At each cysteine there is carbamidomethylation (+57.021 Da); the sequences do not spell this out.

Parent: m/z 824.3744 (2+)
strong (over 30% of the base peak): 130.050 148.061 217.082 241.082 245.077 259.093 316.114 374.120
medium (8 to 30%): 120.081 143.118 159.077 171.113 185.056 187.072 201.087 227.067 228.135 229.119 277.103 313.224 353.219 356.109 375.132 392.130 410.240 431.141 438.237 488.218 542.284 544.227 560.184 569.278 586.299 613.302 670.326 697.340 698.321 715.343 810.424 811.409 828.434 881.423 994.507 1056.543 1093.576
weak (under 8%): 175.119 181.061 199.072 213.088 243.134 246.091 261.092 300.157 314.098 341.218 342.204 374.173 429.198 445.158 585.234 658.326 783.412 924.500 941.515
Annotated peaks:
y1 +E 148.061
y2 +E 277.103
y3 +D 392.130
b2 +GL 171.113
b3 +G 228.135
b4 +L 341.218
b6 +NM 586.299
b7 +E 715.343
b8 +L 828.434
b9 +L 941.515
b10 +D 1056.543
y1-H2O 130.050
y2-H2O 259.093
y3-H2O 374.120
b5-NH3 438.237
b6-NH3 569.278
b7-H2O 697.340
b7-NH3 698.321
b8-H2O 810.424
b8-NH3 811.409
a2 143.118
a4 313.224
int DA-CO 159.077
int DA 187.072
int AE 201.087
int ED-CO 217.082
int ED-H2O 227.067
int LD 229.119
int EL 243.134
int ED 245.077
int NM 246.091
int ME 261.092
int LDA 300.157
int DAE 316.114
int LLD 342.204
int MEL 374.173
int NME 375.132
int LDAE 429.198
int DAED 431.141
int AEDE 445.158
int LNME 488.218
Best match: GLGLNMELLDAEDEE (99%)
Modified residues: none
Elemental formula: C68H110N16O29S
Precursor mass error: -0.2 ppm
Backbone bonds with an ion: 11 of 14
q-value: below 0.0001
Protein match: DNA-directed RNA polymerase subunit beta (rpoB, A1B015)
Location: 1368-1382
Species: Paracoccus denitrificans
Measured neutral mass: 1646.734 Da

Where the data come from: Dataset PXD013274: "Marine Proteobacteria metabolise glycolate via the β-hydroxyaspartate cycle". The origin of the sample is Paracoccus denitrificans PD1222. Recorded for this sample: strain: PD1222; material: cells; time: mid-exponential phase; extract: SDS lysate, tryptic peptides (SP3). Proteins were subjected to digestion with trypsin. Run on Q Exactive.